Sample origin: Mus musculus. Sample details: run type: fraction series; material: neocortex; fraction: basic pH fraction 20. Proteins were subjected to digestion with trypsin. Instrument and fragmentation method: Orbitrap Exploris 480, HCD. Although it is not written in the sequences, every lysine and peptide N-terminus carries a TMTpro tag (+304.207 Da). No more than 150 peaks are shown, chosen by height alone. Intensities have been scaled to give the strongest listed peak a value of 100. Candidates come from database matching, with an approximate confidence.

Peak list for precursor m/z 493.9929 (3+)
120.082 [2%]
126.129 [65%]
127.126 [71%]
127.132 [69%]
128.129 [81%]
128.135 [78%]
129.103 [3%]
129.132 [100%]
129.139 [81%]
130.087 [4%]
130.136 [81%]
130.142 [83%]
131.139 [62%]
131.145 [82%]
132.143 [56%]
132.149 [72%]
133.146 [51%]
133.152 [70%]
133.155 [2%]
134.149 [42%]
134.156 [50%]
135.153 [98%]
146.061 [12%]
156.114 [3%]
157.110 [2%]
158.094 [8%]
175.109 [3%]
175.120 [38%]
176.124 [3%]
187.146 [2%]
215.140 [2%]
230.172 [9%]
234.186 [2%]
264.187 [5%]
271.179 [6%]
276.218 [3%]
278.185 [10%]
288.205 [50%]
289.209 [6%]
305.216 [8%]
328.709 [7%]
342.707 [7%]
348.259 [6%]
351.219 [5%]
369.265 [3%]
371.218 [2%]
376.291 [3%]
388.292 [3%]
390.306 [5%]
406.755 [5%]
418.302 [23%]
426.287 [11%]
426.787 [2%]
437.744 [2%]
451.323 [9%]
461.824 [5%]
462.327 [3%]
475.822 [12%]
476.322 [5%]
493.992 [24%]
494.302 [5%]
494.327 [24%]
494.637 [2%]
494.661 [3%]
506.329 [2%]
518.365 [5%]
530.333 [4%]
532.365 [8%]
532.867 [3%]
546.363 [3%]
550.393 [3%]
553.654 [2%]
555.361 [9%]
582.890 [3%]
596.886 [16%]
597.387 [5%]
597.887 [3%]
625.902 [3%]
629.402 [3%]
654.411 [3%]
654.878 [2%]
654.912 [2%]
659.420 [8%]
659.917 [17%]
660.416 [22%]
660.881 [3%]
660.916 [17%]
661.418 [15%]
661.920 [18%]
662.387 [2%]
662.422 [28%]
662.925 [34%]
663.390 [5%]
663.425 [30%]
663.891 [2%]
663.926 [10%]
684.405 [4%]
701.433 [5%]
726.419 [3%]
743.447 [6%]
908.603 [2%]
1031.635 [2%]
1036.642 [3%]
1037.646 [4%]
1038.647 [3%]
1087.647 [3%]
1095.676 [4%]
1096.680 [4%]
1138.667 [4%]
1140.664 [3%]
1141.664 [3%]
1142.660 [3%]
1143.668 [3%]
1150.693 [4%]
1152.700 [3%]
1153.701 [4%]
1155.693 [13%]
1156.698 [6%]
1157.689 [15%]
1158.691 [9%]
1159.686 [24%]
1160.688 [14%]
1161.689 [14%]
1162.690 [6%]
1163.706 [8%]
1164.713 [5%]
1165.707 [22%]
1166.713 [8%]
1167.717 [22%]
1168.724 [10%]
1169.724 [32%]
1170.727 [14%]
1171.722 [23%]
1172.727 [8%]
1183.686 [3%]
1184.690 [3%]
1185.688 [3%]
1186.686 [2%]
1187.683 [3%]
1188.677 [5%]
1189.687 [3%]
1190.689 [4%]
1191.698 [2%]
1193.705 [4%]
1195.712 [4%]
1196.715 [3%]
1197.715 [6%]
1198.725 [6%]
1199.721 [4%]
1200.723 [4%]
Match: KNVLELR
Match probability: 0.99
Elemental formula: C54[13C]14H120N14[15N]4O17
Theoretical neutral mass: 1478.9430 Da
Matched intensity: 67%
Source protein: Rho GTPase-activating protein 27 (Arhgap27, A2AB59)
Protein positions: 558-564
Organism: Mus musculus
Precursor neutral mass: 1478.957 Da
Order not fixed by the main ion series: none
Interpreted peaks:
reporter	129.132
reporter	135.153
reporter	130.142
reporter	131.145
reporter	129.139
reporter	128.129
reporter	130.136
reporter	128.135
reporter	132.149
reporter	127.126
reporter	133.152
reporter	127.132
reporter	126.129
reporter	131.139
reporter	132.143
reporter	133.146
reporter	134.156
y2	288.205
reporter	134.149
y1	175.120
precursor+++ isotope	494.327
precursor+++	493.992
b5++	596.886
b3++	475.822
b2++	426.287
y1-NH3	158.094
cleaved tag	305.216
b4++	532.365
y6	743.447
y2 isotope	289.209
y2-NH3	271.179
b5++ isotope	597.387
b3++ isotope	476.322
y4	530.333
precursor+++ 2nd isotope	494.661
y6-NH3	726.419
y5	629.402
y1 isotope	176.124
b5++ 2nd isotope	597.887
b1++	369.265
b4++ isotope	532.867
y1-H2O	157.110
reporter	133.155
b2++ isotope	426.787